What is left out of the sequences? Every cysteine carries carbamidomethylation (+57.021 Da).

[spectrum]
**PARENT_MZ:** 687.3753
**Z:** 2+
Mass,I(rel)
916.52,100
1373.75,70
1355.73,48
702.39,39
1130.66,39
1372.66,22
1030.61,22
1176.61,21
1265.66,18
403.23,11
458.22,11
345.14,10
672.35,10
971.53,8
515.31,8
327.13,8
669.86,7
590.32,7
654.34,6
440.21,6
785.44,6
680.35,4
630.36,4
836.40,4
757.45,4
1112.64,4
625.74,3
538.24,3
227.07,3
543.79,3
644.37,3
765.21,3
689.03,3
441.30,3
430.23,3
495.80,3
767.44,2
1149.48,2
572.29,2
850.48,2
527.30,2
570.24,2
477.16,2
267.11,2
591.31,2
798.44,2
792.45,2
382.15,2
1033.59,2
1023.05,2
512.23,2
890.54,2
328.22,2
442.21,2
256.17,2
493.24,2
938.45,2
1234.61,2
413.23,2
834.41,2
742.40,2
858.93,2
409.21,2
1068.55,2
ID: DQTIK(+86.04)LWDIR (90%)
Molecular formula: C62H100N16O19
Error: +0.7 ppm
Intensity explained: 61%
Cleavages seen: 6 of 9
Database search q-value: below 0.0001
Protein: DDB1- and CUL4-associated factor 11 (Dcaf11, Q91VU6)
Taxon: Mus musculus
Neutral mass: 1372.736 Da
Matched peaks:
- 227.07: b2-NH3
- 327.13: b3-H2O
- 345.14: b3
- 403.23: y3
- 430.23: a4
- 440.21: b4-H2O
- 458.22: b4
- 515.31: y7 2+
- 572.29: y4-NH3
- 591.31: b9-H2O 2+
- 644.37: a5
- 654.34: b5-H2O
- 672.35: b5
- 702.39: y5
- 757.45: a6
- 767.44: b6-H2O
- 785.44: b6
- 916.52: y6
- 971.53: b7
- 1068.55: b8-H2O
- 1112.64: y8-H2O
- 1130.66: y8
- 1373.75: precursor

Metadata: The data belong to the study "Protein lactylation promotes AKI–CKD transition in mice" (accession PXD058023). Species of origin: Mus musculus. Experimental condition: material: kidney. For digestion, trypsin was used. Note that the instrument was timsTOF Pro. Fragments with a clear isotope pattern were recalculated as singly charged ions.